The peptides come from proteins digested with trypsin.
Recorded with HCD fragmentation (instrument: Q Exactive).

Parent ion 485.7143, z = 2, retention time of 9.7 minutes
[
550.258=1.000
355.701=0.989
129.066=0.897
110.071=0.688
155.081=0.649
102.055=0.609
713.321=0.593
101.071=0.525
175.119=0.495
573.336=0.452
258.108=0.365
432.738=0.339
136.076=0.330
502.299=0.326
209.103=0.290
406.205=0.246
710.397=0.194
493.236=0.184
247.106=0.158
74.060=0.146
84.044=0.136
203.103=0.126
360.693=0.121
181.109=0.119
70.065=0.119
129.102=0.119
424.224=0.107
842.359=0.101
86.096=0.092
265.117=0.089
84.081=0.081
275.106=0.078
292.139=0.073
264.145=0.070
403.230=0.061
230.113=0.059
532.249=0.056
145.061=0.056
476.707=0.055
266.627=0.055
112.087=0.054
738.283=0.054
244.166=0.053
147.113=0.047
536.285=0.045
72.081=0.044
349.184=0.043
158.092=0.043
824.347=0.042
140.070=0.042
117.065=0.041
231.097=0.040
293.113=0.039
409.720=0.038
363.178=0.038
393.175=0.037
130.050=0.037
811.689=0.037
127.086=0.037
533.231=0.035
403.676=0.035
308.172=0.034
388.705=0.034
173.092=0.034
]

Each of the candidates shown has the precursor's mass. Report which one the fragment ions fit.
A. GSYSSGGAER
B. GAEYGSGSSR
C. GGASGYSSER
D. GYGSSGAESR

Candidate B. For the b and y ions, the match counts are 2 for A, 9 for B, 2 for C and 1 for D.

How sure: 0.99
Labelled peaks:
mz,ion
84.044,Imm-E-H2O
101.071,a2
102.055,Imm-E
112.087,Imm-R-NH3
117.065,GS-CO internal
129.066,b2
136.076,Imm-Y
145.061,GS internal
158.092,y1-NH3
175.119,y1
230.113,a3
258.108,b3
265.117,EY-CO internal
266.627,y6-H2O^2
293.113,EY internal
349.184,y3
406.205,y4
476.707,precursor-H2O^2
493.236,y5
532.249,y6-H2O
533.231,y6-NH3
550.258,y6
713.321,y7
824.347,y8-H2O
842.359,y8